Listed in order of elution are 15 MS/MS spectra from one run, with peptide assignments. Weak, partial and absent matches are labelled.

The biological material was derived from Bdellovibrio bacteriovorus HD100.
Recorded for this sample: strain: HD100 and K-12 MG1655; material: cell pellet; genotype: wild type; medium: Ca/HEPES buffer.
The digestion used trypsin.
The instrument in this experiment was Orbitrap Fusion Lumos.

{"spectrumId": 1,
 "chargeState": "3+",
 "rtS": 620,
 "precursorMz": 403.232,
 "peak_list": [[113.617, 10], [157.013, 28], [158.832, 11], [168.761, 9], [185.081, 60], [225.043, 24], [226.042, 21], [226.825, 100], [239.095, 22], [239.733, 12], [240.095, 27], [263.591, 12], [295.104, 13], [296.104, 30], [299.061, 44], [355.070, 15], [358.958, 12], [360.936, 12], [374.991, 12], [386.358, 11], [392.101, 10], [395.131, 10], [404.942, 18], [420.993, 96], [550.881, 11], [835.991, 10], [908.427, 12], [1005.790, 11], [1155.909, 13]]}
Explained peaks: no ion series assigned
Putative peptide: no confident match

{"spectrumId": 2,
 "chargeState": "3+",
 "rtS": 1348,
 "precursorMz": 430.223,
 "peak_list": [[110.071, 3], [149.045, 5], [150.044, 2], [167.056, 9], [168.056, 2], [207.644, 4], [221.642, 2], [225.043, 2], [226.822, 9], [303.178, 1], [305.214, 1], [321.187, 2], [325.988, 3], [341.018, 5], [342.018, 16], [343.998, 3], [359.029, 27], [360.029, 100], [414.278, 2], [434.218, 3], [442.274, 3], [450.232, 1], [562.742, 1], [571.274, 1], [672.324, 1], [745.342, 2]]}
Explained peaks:
| m/z | ion |
|---|---|
| 303.178 | y3 +AGR |
| 442.274 | b1 +[TMTpro]-H |
| 221.642 | b1^2+ |
| 450.232 | b5^2+ |
| 414.278 | a1 |
| 110.071 | Imm-H |
| 305.214 | tag ion |
Putative peptide: [TMTpro]-HNEDVSAGR (prob. 30%); else something else (prob. 70%)

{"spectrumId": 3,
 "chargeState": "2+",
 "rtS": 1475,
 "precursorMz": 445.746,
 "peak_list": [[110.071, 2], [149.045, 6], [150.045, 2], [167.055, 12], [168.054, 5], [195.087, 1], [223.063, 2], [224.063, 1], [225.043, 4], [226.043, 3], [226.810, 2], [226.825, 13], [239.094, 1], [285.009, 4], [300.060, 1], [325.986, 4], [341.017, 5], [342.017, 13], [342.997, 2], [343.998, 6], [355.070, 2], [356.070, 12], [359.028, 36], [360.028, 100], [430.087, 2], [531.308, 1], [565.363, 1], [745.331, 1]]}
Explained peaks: no ion series assigned
Putative peptide: unknown

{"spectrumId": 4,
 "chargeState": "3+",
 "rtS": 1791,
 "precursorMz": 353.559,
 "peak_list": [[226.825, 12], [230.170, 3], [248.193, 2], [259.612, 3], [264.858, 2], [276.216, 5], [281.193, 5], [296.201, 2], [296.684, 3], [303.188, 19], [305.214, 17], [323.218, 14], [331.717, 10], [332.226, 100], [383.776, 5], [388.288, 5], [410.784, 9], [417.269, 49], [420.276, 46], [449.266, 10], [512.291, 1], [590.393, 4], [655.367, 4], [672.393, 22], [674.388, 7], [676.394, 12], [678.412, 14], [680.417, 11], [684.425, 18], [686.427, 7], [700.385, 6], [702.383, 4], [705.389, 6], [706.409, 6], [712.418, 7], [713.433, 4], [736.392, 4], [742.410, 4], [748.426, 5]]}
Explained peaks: no ion series assigned
Putative peptide: no confident match

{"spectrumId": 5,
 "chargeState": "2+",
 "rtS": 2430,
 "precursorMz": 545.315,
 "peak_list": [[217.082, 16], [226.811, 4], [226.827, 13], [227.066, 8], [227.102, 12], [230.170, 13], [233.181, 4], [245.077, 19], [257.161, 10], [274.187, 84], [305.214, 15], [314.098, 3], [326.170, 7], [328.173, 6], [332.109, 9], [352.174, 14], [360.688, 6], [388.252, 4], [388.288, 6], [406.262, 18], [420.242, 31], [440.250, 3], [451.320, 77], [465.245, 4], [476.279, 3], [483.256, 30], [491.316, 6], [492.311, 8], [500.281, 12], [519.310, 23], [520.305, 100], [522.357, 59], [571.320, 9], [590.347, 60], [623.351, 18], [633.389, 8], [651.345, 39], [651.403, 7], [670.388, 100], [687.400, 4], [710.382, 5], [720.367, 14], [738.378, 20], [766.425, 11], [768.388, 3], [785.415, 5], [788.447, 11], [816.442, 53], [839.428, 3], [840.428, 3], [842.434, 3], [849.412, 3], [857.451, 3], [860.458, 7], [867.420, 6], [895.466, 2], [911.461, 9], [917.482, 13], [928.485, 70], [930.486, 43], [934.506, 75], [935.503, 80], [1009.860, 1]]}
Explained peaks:
| m/z | ion |
|---|---|
| 274.187 | y2 +VR |
| 500.281 | y4 +PE |
| 571.320 | y5 +A |
| 670.388 | y6 +V |
| 420.242 | b1 +[TMTpro]-D |
| 519.310 | b2 +V |
| 590.347 | b3 +A |
| 687.400 | b4 +P |
| 816.442 | b5 +E |
| 257.161 | y2-NH3 |
| 483.256 | y4-NH3 |
| 491.316 | a2 |
| 788.447 | a5 |
| 326.170 | internal-PEV |
| 305.214 | tag ion |
Putative peptide: [TMTpro]-DVAPEVR (prob. 55%); else something else (prob. 45%)
Further peaks fit a co-eluting peptide: [TMTpro]-TNMSEDEAK[TMTpro] (3+), giving y1 451.320, b2 520.305, y2 522.357, b3 651.345, y3 651.403, b4 738.378, y4 766.425, b5 867.420, y5 895.466

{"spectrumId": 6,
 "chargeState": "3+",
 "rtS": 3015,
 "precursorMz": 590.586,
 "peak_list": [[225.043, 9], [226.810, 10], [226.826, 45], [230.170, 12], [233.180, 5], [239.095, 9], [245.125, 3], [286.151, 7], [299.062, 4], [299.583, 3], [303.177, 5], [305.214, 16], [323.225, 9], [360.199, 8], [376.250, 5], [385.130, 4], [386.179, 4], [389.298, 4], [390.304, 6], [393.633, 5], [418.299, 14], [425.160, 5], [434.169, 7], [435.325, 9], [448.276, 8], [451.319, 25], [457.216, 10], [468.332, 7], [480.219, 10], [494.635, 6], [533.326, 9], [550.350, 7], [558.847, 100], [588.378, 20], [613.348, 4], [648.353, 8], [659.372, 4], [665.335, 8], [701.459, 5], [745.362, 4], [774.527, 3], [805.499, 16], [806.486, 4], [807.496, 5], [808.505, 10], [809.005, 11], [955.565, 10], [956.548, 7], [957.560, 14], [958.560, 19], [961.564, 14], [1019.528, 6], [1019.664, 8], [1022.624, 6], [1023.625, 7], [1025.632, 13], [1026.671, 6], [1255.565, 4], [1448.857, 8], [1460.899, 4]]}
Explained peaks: no ion series assigned
Putative peptide: none found

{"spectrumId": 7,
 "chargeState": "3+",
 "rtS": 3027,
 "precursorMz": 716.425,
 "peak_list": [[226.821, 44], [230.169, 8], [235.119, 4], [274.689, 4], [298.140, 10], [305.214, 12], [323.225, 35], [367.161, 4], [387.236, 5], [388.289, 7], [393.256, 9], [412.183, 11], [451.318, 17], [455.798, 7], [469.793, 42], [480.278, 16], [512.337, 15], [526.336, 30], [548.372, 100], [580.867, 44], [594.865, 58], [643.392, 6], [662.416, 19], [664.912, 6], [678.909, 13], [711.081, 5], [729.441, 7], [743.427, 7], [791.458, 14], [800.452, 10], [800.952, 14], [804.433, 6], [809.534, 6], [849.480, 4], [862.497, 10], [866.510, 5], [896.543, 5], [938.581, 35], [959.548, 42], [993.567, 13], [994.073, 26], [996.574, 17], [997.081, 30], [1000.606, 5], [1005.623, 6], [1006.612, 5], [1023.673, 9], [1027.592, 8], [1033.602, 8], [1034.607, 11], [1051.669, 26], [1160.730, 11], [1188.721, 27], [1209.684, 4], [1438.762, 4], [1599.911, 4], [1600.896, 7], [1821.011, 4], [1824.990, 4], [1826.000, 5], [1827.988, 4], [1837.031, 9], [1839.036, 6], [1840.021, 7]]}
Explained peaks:
| m/z | ion |
|---|---|
| 451.318 | y1 +K[TMTpro] |
| 548.372 | y2 +P |
| 274.689 | y2^2+ |
| 662.416 | y3 +N |
| 791.458 | y4 +E |
| 1033.602 | b7 |
| 1599.911 | b12 |
| 305.214 | tag ion |
Putative peptide: [TMTpro]-LTEALNSLIPENPK[TMTpro] (prob. 25%); else something else (prob. 75%)

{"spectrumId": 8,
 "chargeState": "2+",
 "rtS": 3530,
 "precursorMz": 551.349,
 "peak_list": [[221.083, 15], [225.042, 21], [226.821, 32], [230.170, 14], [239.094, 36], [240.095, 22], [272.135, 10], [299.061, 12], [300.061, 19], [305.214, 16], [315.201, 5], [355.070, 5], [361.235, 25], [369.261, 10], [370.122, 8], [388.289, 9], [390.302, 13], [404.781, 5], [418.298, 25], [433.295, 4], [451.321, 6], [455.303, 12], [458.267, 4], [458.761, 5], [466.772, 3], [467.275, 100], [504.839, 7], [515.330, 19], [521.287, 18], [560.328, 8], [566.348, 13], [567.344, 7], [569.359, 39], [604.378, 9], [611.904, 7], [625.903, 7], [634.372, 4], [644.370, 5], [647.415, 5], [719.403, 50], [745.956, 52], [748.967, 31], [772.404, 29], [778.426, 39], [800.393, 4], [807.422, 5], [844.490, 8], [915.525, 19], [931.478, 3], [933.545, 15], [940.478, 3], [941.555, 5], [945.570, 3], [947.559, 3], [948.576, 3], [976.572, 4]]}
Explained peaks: no ion series assigned
Putative peptide: no peptide assigned

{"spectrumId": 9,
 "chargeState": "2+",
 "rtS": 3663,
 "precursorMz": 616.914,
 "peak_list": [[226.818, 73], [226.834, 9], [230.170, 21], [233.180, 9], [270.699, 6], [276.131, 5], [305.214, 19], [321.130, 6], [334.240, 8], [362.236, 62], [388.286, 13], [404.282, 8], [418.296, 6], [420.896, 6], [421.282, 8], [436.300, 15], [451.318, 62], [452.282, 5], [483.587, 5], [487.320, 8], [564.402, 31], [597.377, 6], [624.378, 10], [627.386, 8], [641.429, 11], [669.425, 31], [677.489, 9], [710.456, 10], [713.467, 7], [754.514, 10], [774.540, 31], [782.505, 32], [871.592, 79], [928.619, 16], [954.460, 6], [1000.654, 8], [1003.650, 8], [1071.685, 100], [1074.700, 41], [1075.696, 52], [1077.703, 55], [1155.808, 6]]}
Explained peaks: no ion series assigned
Putative peptide: unassigned

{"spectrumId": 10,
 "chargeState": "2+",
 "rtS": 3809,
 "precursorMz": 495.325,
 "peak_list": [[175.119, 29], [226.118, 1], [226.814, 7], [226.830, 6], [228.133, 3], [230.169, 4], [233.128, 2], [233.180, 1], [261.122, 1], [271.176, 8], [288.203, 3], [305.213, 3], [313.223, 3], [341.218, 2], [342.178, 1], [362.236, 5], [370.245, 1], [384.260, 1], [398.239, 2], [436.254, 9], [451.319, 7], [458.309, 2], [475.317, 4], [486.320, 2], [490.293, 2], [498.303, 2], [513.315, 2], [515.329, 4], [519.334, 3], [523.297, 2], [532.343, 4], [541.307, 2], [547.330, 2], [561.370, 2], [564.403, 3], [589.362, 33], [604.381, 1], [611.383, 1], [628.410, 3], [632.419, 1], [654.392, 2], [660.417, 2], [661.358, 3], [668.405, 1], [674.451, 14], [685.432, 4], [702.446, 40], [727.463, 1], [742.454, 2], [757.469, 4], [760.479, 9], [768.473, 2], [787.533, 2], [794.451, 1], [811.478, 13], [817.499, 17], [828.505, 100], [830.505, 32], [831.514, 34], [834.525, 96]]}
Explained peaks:
| m/z | ion |
|---|---|
| 175.119 | y1 +R |
| 288.203 | y2 +I |
| 458.309 | y4 +GL |
| 515.329 | y5 +G |
| 628.410 | y6 +L |
| 362.236 | b1 +[TMTpro]-G |
| 475.317 | b2 +L |
| 532.343 | b3 +G |
| 589.362 | b4 +G |
| 702.446 | b5 +L |
| 271.176 | y2-NH3 |
| 384.260 | y3-NH3 |
| 498.303 | y5-NH3 |
| 611.383 | y6-NH3 |
| 561.370 | a4 |
| 674.451 | a5 |
| 486.320 | p-H2O^2+ |
| 228.133 | internal-LGG |
| 341.218 | internal-LGGL |
| 305.213 | tag ion |
Putative peptide: [TMTpro]-GLGGLIR (prob. 90%)
Modifications: a TMTpro tag on the N-terminus | Matched intensity: 30%

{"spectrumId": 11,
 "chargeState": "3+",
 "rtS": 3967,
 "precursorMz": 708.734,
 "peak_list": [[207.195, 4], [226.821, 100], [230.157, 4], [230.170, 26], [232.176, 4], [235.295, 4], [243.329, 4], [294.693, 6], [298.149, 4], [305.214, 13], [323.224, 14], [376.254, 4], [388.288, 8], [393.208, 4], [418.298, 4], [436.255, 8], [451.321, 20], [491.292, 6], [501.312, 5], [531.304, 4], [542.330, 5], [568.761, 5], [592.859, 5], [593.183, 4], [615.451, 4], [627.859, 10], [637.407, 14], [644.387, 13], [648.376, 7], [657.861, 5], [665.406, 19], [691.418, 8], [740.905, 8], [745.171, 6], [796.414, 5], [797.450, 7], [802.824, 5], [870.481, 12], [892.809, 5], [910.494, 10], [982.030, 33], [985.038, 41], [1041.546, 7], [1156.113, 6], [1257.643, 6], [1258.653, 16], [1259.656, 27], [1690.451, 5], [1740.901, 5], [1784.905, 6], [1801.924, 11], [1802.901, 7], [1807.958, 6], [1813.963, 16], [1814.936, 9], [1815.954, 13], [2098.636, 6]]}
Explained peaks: no ion series assigned
Putative peptide: unknown

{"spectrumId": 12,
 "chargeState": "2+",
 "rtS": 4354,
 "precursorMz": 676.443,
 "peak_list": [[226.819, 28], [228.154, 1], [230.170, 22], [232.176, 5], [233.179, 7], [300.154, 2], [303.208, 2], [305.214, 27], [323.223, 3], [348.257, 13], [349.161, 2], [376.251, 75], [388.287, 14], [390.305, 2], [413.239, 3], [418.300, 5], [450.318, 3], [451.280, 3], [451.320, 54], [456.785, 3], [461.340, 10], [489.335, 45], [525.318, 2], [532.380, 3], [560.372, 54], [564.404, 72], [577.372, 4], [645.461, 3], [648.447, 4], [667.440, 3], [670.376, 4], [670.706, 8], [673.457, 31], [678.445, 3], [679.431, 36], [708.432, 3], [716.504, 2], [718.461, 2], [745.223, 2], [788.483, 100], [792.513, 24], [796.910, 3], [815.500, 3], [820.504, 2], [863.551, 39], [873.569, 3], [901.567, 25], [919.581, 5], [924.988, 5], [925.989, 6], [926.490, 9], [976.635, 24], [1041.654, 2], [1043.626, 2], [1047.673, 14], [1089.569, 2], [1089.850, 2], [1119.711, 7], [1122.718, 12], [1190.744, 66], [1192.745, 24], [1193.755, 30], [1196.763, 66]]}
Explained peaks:
| m/z | ion |
|---|---|
| 451.320 | y1 +K[TMTpro] |
| 564.404 | y2 +I |
| 679.431 | y3 +D |
| 792.513 | y4 +L |
| 863.551 | y5 +A |
| 976.635 | y6 +I |
| 376.251 | b1 +[TMTpro]-A |
| 489.335 | b2 +I |
| 560.372 | b3 +A |
| 673.457 | b4 +L |
| 788.483 | b5 +D |
| 901.567 | b6 +I |
| 348.257 | a1 |
| 461.340 | a2 |
| 532.380 | a3 |
| 645.461 | a4 |
| 873.569 | a6 |
| 667.440 | p-H2O^2+ |
| 300.154 | internal-ALD |
| 413.239 | internal-IALD |
| 305.214 | tag ion |
Putative peptide: [TMTpro]-AIALDIK[TMTpro] (prob. 90%)
Modifications: a TMTpro tag on the N-terminus and a TMTpro tag on K7 | Matched intensity: 62%

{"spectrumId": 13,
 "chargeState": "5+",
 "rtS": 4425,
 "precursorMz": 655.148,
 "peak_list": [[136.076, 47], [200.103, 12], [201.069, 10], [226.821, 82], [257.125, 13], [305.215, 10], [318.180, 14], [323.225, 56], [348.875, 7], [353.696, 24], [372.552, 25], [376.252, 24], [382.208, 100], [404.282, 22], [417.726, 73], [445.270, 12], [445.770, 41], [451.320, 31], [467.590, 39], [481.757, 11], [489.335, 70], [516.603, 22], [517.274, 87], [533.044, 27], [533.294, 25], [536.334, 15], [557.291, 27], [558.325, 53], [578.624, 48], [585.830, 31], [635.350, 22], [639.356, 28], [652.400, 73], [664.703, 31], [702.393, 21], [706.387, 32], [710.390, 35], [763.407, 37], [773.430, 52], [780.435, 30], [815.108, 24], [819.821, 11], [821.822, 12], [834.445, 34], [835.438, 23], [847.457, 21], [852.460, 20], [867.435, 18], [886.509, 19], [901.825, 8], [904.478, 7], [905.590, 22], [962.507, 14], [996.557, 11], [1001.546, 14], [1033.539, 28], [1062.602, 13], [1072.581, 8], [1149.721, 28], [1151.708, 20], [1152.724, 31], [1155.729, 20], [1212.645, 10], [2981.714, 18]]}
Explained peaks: no ion series assigned
Putative peptide: no peptide assigned

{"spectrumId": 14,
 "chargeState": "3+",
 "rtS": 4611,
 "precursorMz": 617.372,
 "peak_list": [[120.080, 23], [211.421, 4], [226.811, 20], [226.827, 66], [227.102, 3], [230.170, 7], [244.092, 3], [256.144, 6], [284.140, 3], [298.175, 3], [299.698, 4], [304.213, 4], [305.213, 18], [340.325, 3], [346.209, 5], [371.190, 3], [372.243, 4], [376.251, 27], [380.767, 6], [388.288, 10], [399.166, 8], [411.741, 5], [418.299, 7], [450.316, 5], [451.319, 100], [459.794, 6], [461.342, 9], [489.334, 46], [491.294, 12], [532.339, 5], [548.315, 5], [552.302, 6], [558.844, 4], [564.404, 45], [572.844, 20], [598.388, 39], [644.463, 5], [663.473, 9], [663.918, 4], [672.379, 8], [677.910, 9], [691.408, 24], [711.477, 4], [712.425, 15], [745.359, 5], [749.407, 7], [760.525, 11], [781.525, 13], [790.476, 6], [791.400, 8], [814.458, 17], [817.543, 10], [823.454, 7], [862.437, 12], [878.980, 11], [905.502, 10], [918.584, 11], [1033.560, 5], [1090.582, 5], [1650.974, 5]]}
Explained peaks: no ion series assigned
Putative peptide: no reliable match

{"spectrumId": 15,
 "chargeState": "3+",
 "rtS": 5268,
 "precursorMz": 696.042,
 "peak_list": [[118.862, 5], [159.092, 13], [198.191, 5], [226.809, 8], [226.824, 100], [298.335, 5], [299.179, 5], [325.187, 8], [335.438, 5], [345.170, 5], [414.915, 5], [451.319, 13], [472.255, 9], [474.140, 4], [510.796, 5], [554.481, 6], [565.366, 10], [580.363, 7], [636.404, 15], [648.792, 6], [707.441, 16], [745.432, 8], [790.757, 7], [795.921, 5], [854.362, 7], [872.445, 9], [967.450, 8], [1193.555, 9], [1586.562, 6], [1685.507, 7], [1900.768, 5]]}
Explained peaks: no ion series assigned
Putative peptide: not identified